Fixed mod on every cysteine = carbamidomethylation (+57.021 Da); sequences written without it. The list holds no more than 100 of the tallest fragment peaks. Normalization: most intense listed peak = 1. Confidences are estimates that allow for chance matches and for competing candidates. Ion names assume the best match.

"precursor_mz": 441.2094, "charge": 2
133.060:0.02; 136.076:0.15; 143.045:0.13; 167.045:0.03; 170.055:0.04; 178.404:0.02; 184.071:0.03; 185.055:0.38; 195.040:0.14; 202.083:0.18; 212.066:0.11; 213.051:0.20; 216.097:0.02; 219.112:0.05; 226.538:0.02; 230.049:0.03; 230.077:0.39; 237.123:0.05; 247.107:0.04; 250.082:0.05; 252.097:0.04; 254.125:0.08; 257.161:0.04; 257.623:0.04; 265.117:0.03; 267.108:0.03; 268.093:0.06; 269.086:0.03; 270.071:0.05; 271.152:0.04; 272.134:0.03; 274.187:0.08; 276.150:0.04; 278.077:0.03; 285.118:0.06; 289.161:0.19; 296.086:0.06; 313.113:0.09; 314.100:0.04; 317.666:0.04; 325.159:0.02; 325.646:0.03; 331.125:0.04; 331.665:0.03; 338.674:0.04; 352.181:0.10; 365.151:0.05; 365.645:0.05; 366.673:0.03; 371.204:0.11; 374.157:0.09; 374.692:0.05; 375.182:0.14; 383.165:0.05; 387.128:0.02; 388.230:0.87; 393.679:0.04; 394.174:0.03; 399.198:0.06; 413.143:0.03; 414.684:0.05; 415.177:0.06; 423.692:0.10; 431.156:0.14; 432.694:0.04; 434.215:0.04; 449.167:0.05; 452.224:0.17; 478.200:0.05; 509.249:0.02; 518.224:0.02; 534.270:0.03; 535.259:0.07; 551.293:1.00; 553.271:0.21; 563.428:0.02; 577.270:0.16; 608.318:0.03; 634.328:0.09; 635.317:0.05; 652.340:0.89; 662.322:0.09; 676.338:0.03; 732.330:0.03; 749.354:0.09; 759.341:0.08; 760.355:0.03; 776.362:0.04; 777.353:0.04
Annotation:
ion	m/z
y2+ +RV	274.19
y3+ +N	388.23
y4+ +Y	551.29
y4++	276.15
y5+ +T	652.34
b2+ +DN	230.08
b3+ +T	331.13
y2-NH3+	257.16
y3-NH3+	371.20
y4-NH3+	534.27
y5-H2O+	634.33
y5-NH3+	635.32
y5-H2O++	317.67
y6-NH3+	749.35
y6-H2O++	374.69
y6-NH3++	375.18
b2-H2O+	212.07
b2-NH3+	213.05
b3-H2O+	313.11
b3-NH3+	314.10
b6-NH3++	374.16
a2+	202.08
p-NH3++	432.69
int(NT)	216.10
int(TY-CO)	237.12
int(TY-H2O)	247.11
int(TY)	265.12
int(NR)	271.15
int(YNR)	434.22
int(TYNR)	535.26
Y immonium	136.08
Proposed sequence: DNTYNRV, 0.95
Explained intensity: 59%

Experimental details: The sample derives from Homo sapiens. The sample: material: L-PRF conditioned medium; extract: conditioned medium, 3 kDa ultrafiltration. Cleavage enzyme: trypsin. Fragmentation: HCD; instrument: LTQ Orbitrap Elite.